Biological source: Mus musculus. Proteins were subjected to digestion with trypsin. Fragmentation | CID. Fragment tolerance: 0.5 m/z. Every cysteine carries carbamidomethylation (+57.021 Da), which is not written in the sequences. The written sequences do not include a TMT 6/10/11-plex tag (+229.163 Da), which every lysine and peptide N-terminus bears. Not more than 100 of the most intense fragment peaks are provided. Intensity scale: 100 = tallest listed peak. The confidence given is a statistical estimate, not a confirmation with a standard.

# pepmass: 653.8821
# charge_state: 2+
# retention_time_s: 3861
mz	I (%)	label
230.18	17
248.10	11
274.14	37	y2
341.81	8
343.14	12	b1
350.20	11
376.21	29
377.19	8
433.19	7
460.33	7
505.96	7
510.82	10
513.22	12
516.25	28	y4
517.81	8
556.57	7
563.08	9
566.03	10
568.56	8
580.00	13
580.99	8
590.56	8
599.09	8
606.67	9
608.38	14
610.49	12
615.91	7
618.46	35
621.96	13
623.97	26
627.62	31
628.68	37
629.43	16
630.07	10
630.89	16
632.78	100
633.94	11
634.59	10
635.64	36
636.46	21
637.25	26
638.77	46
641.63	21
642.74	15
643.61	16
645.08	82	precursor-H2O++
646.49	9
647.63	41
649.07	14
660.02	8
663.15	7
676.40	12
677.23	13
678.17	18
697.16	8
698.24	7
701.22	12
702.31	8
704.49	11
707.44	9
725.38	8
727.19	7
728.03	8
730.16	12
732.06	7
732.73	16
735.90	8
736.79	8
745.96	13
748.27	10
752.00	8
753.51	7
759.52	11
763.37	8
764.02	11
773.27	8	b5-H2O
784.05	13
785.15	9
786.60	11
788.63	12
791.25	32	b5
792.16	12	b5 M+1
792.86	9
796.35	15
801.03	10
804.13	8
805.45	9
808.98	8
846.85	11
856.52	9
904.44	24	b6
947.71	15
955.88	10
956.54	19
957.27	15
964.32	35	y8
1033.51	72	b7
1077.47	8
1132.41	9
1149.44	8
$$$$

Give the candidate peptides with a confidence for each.
* IYGVEIEVR	99%

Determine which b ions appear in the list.
b1, b5, b6 and b7.

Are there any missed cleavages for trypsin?
It has none.

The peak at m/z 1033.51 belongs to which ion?
That peak, m/z 1033.51, is b7: the first 7 residues (IYGVEIE), charge 1+.

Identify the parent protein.
Protocadherin gamma A12 (Pcdhga12, Q91XY7), residues 116 to 124.